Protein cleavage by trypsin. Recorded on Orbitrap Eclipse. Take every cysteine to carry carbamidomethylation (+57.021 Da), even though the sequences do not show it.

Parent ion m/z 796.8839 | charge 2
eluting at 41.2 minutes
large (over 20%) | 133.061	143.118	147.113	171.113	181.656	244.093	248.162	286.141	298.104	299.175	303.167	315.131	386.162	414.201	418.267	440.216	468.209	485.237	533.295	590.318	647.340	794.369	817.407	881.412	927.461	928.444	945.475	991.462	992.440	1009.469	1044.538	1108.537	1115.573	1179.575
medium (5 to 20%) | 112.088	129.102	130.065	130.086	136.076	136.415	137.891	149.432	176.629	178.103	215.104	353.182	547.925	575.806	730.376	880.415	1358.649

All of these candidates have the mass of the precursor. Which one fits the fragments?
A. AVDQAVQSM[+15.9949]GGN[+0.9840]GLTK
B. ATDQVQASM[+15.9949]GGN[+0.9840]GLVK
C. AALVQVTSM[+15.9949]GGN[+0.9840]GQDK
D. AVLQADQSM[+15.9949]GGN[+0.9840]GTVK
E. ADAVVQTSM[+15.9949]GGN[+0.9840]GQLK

A fits best.

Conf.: 0.98
Marked peaks:
y1 147.11
y2 248.16
y4 418.27
y5 533.30
y6 590.32
y7 647.34
y8 794.37
y9 881.41
y10 1009.47
y11 1108.54
y12 1179.58
b2 171.11
b3 286.14
b4 414.20
b5 485.24
y1-H2O 129.10
y1-NH3 130.09
y8-CH4SO 730.38
y9-CH4SO 817.41
y10-CH4SO 945.48
y10-H2O 991.46
y10-NH3 992.44
y11-CH4SO 1044.54
y12-CH4SO 1115.57
b5-NH3 468.21
a2 143.12
internal VD 215.10
internal DQ 244.09
internal QAV 299.18
internal DQA 315.13